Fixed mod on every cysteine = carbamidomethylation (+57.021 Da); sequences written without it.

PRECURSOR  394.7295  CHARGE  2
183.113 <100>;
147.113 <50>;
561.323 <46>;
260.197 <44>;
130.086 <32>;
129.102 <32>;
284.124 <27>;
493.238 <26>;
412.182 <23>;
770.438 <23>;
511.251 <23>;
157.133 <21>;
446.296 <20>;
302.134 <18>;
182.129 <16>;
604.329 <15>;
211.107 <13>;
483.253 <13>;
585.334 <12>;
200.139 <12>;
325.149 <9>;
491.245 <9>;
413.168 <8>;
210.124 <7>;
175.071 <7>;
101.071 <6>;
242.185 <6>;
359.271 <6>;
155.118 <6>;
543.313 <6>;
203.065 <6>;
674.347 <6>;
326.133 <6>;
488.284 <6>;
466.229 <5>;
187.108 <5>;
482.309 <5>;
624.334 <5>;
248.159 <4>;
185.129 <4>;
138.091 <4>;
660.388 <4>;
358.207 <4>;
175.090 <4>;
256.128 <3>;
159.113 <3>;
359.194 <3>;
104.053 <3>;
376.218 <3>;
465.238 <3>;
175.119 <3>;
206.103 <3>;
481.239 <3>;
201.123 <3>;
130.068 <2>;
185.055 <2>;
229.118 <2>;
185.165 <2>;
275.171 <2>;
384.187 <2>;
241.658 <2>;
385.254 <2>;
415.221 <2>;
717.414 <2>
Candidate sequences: {"QVDSVLK": 0.99}
Modified residues: none; Chemical formula: C34H61N9O12; Theoretical neutral mass: 787.4440 Da; Error: +0.6 ppm; Bond coverage: 5 of 6; Neutral mass: 787.444 Da; Order not fixed by the main ion series: S4-V5
Annotation:
183.113 <100> ?;
147.113 <50> y1;
561.323 <46> y5;
260.197 <44> y2;
130.086 <32> y1-NH3;
129.102 <32> y1-H2O;
284.124 <27> int(VDS-H2O);
493.238 <26> ?;
412.182 <23> b4-H2O;
770.438 <23> ?;
511.251 <23> b5-H2O;
157.133 <21> ?;
446.296 <20> y4;
302.134 <18> int(VDS);
182.129 <16> ?;
604.329 <15> ?;
211.107 <13> b2-NH3;
483.253 <13> ?;
585.334 <12> ?;
200.139 <12> a2;
325.149 <9> b3-H2O;
491.245 <9> ?;
413.168 <8> b4-NH3;
210.124 <7> b2-H2O;
175.071 <7> int(DS-CO);
101.071 <6> a1;
242.185 <6> y2-H2O;
359.271 <6> ?;
155.118 <6> ?;
543.313 <6> y5-H2O;
203.065 <6> int(DS);
674.347 <6> ?;
326.133 <6> b3-NH3;
488.284 <6> ?;
466.229 <5> ?;
187.108 <5> int(SV);
482.309 <5> ?;
624.334 <5> b6-H2O;
248.159 <4> ?;
185.129 <4> ?;
138.091 <4> ?;
660.388 <4> y6;
358.207 <4> ?;
175.090 <4> ?;
256.128 <3> ?;
159.113 <3> int(SV-CO);
359.194 <3> ?;
104.053 <3> ?;
376.218 <3> ?;
465.238 <3> ?;
175.119 <3> ?;
206.103 <3> ?;
481.239 <3> ?;
201.123 <3> ?;
130.068 <2> ?;
185.055 <2> int(DS-H2O);
229.118 <2> ?;
185.165 <2> ?;
275.171 <2> ?;
384.187 <2> ?;
241.658 <2> ?;
385.254 <2> ?;
415.221 <2> int(DSVL);
717.414 <2> ?

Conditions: Protease for the digest: trypsin. Instrument of acquisition: Orbitrap Fusion Lumos.